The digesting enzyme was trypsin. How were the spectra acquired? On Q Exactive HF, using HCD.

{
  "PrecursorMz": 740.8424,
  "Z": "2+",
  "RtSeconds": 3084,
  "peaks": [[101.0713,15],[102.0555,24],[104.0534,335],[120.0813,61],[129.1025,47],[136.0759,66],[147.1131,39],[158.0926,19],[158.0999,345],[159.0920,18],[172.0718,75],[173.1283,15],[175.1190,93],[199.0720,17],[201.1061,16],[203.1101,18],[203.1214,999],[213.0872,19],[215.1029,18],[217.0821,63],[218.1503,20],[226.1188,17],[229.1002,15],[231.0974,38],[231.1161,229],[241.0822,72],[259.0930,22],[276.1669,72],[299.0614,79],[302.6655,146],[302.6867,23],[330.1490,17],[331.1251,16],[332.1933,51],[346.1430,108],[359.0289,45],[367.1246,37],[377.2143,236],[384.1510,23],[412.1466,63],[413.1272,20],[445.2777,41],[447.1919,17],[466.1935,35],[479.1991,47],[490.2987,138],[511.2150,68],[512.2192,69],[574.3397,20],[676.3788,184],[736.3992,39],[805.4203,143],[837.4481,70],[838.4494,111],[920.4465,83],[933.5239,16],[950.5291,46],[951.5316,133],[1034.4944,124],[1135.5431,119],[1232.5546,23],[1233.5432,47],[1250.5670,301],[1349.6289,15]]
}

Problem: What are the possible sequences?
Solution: {"MVDTNDEWITTR": "very strong, 99%"}

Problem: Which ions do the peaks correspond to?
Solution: {"imm(E)": 102.0555, "imm(M)": 104.0534, "y1-NH3": 158.0926, "imm(W)": 159.0920, "y1": 175.1190, "internal DT-H2O": 199.0720, "a2": 203.1214, "internal VD": 215.1029, "internal DT": 217.0821, "b2": 231.1161, "y2": 276.1669, "internal DTN": 331.1251, "b3": 346.1430, "y3": 377.2143, "b4": 447.1919, "y4": 490.2987, "y5": 676.3788, "y6": 805.4203, "y7": 920.4465, "y8": 1034.4944, "y9": 1135.5431, "y10-H2O": 1232.5546, "y10-NH3": 1233.5432, "y10": 1250.5670, "y11": 1349.6289}

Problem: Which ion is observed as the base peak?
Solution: The identity of the m/z 203.1214 peak is a2: the first 2 residues (MV), charge 1+, minus CO.

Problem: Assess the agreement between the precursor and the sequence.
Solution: That is an error of +2.6 ppm, since the calculated m/z is 740.8405.

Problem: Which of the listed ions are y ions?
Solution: y1, y2, y3, y4, y5, y6, y7, y8, y9, y10 and y11.

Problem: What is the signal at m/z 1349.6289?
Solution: Assignment for m/z 1349.6289: y11, i.e. the last 11 residues (VDTNDEWITTR), charge 1+.